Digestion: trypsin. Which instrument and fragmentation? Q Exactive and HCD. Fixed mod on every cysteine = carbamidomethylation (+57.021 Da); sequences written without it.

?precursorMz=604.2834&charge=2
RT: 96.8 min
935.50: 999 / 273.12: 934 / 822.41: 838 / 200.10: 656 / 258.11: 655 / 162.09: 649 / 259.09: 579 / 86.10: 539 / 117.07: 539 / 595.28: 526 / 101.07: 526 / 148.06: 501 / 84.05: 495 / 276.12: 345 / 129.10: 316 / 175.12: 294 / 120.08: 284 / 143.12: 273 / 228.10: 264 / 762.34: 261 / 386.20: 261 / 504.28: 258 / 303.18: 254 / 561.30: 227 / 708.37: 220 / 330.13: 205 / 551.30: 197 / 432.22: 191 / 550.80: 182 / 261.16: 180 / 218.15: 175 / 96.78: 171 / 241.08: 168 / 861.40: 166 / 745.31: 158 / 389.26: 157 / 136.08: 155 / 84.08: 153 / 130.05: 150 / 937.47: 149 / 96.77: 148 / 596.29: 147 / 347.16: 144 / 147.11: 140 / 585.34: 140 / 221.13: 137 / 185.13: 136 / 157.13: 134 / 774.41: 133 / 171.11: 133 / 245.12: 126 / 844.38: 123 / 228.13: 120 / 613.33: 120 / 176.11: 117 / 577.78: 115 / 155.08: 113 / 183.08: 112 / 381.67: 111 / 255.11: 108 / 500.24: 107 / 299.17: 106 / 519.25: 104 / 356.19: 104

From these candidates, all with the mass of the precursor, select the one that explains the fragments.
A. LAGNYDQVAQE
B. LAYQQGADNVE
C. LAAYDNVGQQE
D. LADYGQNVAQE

Chosen: A (LAGNYDQVAQE). Count the b and y ions that match: 8 for A, 2 for B, 3 for C and 6 for D.

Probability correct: 99%
Identified fragments: 84.05 -> imm(E-H2O), 86.10 -> imm(L/I), 101.07 -> imm(Q), 130.05 -> y1-H2O, 136.08 -> imm(Y), 148.06 -> y1, 157.13 -> a2, 185.13 -> b2, 258.11 -> y2-H2O, 259.09 -> y2-NH3, 276.12 -> y2, 299.17 -> internal QVA, 330.13 -> y3-NH3, 347.16 -> y3, 356.19 -> b4, 519.25 -> b5, 595.28 -> precursor-H2O++, 745.31 -> b7-NH3, 762.34 -> b7, 844.38 -> b8-NH3, 861.40 -> b8